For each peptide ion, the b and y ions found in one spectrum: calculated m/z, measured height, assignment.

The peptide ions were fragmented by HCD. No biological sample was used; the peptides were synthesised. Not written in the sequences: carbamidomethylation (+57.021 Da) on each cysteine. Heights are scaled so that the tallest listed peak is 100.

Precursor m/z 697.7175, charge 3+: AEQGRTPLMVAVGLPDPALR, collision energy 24
175.119   3 "y1";
201.087   1 "b2";
334.690   11 "y6++";
391.232   3 "y7++";
427.230   1 "b8++";
456.293   25 "y4";
469.277   3 "y9++";
492.750   17 "b9++";
504.795   2 "y10++";
542.284   49 "b10++";
571.320   3 "y5";
577.803   72 "b11++";
627.337   20 "b12++";
643.316   2 "b6";
655.848   53 "b13++";
668.373   100 "y6";
712.390   10 "b14++";
781.457   14 "y7";
838.478   59 "y8";
853.453   5 "b8";
937.547   15 "y9";
984.493   12 "b9";
1008.584   9 "y10";
1010.554   1 "y19++";
1083.562   8 "b10";
1107.652   1 "y11";
1154.599   13 "b11";
1310.688   4 "b13";
1423.773   3 "b14"

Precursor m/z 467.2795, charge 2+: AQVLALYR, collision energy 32
175.119   12 "y1";
200.103   90 "b2";
299.171   16 "b3";
318.197   1 "y5++";
338.182   6 "y2";
367.732   1 "y6++";
412.255   1 "b4";
451.266   12 "y3";
483.293   1 "b5";
522.303   42 "y4";
635.388   77 "y5";
734.456   100 "y6";
862.515   1 "y7"

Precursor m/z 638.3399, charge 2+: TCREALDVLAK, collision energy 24
147.113   44 "y1";
218.150   67 "y2";
262.086   3 "b2";
331.234   22 "y3";
418.187   3 "b3";
423.692   12 "b7++";
430.302   80 "y4";
473.227   39 "b8++";
507.801   4 "y9++";
529.769   24 "b9++";
547.229   3 "b4";
565.287   10 "b10++";
587.816   3 "y10++";
618.266   2 "b5";
658.413   2 "y6";
729.451   2 "y7";
731.350   6 "b6";
846.377   100 "b7";
858.493   3 "y8";
945.446   51 "b8";
1058.530   63 "b9";
1129.567   69 "b10"

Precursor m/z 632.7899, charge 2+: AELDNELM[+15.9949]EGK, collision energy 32
147.113   7 "y1";
201.087   100 "b2";
204.134   20 "y2";
297.152   1 "y5++";
314.171   6 "b3";
333.177   18 "y3";
418.695   1 "y7++";
429.198   4 "b4";
476.208   1 "y8++";
480.212   28 "y4";
532.750   4 "y9++";
543.241   1 "b5";
593.296   26 "y5";
672.284   2 "b6";
722.339   12 "y6";
785.368   1 "b7";
836.382   23 "y7";
951.409   34 "y8";
1064.493   20 "y9";
1193.535   1 "y10"

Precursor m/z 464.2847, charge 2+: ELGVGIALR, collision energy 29
175.119   6 "y1";
243.134   8 "b2";
288.203   4 "y2";
300.155   8 "b3";
314.711   2 "y6++";
359.240   22 "y3";
399.224   1 "b4";
472.324   9 "y4";
529.346   100 "y5";
628.414   8 "y6";
685.436   58 "y7";
798.520   1 "y8"

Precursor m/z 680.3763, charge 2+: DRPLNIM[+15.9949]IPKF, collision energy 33
166.086   2 "y1";
272.135   13 "b2";
294.181   25 "y2";
298.661   2 "b5++";
355.203   13 "b6++";
382.722   1 "y6++";
391.234   100 "y3";
428.721   26 "b7++";
482.272   3 "b4";
485.263   2 "b8++";
504.318   6 "y4";
533.789   1 "b9++";
544.812   2 "y9++";
596.315   19 "b5";
597.837   1 "b10++";
622.863   15 "y10++";
651.353   2 "y5";
709.399   21 "b6";
764.438   5 "y6";
856.435   32 "b7";
969.519   57 "b8";
991.565   1 "y8";
1088.617   4 "y9";
1194.666   1 "b10"

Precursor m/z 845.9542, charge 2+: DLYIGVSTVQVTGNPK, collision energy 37
147.113   36 "y1";
229.118   100 "b2";
244.166   51 "y2";
358.208   10 "y3";
392.182   45 "b3";
415.230   25 "y4";
516.278   45 "y5";
615.346   24 "y6";
743.405   26 "y7";
842.473   8 "y8";
943.521   9 "y9";
1030.553   44 "y10";
1186.643   53 "y12"

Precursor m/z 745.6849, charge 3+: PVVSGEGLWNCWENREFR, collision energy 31
175.119   5 "y1";
197.128   71 "b2";
226.119   1 "y3++";
296.197   13 "b3";
322.187   14 "y2";
361.191   1 "y5++";
383.229   4 "b4";
440.250   1 "b5";
451.230   2 "y3";
569.293   1 "b6";
598.767   1 "y8++";
626.314   1 "b7";
655.788   2 "y9++";
721.374   3 "y5";
739.398   1 "b8";
748.828   5 "y10++";
805.370   2 "y11++";
833.881   18 "y12++";
898.402   5 "y13++";
926.913   23 "y14++";
970.429   70 "y15++";
1019.963   100 "y16++";
1036.496   1 "y7";
1069.497   18 "y17++"

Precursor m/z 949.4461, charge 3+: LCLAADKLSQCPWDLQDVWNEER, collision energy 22
175.119   11 "y1";
274.122   86 "b2";
274.127   86 "y4++";
304.162   17 "y2";
387.206   36 "b3";
433.204   16 "y3";
458.243   22 "b4";
529.280   11 "b5";
538.244   9 "y8++";
547.247   47 "y4";
550.792   4 "b10++";
594.786   7 "y9++";
630.807   21 "b11++";
644.307   12 "b6";
652.299   1 "y10++";
679.334   6 "b12++";
733.326   87 "y5";
772.373   21 "b13++";
793.865   100 "y12++";
829.887   55 "b14++";
832.395   32 "y6";
873.881   46 "y13++";
885.486   21 "b8";
886.429   30 "b15++";
937.910   5 "y14++";
947.422   71 "y7";
950.458   77 "b16++";
972.518   12 "b9";
981.426   8 "y15++";
1007.972   20 "b17++";
1037.968   3 "y16++";
1057.506   20 "b18++";
1075.480   53 "y8";
1100.577   30 "b10";
1102.016   6 "y17++";
1150.546   7 "b19++";
1159.529   12 "y18++";
1188.564   30 "y9";
1195.047   22 "y19++";
1207.567   3 "b20++";
1230.566   35 "y20++";
1260.608   46 "b11";
1272.088   3 "b21++";
1287.108   47 "y21++";
1303.591   29 "y10";
1367.123   2 "y22++";
1489.671   5 "y11";
1543.740   2 "b13";
1586.723   16 "y12";
1658.766   4 "b14";
1746.754   2 "y13";
1771.851   2 "b15"

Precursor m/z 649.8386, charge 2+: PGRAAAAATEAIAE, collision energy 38
148.060   61 "y1";
155.081   8 "b2";
219.098   77 "y2";
298.169   20 "b7++";
311.183   8 "b3";
332.182   4 "y3";
333.688   41 "b8++";
382.220   4 "b4";
384.212   49 "b9++";
403.219   1 "y4";
448.733   96 "b10++";
453.257   9 "b5";
484.251   31 "b11++";
524.294   18 "b6";
540.793   1 "b12++";
595.331   41 "b7";
666.368   71 "b8";
767.416   27 "b9";
896.458   81 "b10";
967.496   100 "b11";
1080.580   8 "b12";
1151.617   1 "b13"